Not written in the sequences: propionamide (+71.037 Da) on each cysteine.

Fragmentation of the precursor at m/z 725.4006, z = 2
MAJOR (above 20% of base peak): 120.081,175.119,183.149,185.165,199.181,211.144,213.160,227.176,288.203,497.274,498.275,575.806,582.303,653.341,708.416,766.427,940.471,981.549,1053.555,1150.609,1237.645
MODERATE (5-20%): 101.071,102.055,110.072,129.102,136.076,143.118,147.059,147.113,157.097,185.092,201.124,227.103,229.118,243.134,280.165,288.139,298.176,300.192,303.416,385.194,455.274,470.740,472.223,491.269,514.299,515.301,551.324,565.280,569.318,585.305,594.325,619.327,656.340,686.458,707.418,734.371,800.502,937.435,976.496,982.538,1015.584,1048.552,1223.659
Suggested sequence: LVSPLCLAPYFR
Conf.: confident
Runners-up: none close
Elemental formula: C69H108N16O16S
Calculated mass: 1448.7850 Da
Error: +1.1 ppm
Matched intensity: 68%
Cleavages seen: 8 of 11
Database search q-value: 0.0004
Neutral mass: 1448.787 Da
Residues whose order the peaks leave open: L1-V2, P9-F11
Identified fragments: 175.12 is y1 +R, 582.30 is y4 +PYF, 653.34 is y5 +A, 766.43 is y6 +L, 940.47 is y7 +C, 470.74 is y7(2+), 1053.56 is y8 +L, 1150.61 is y9 +P, 575.81 is y9(2+), 1237.65 is y10 +S, 619.33 is y10(2+), 213.16 is b2 +LV, 300.19 is b3 +S, 565.28 is y4-17, 185.17 is a2, 157.10 is int. SP-28, 183.15 is int. PL-28, 185.09 is int. SP, 211.14 is int. PL, 280.17 is int. SPL-18, 288.14 is int. LC, 298.18 is int. SPL, 385.19 is int. PLC, 472.22 is int. SPLC, 498.28 is int. PLCL, 120.08 is immonium F, 136.08 is immonium Y

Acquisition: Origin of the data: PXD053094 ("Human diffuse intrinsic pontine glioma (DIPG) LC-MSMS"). Species sampled: Homo sapiens. The sample was digested using trypsin. MS instrument: Q Exactive HF | fragmentation: HCD.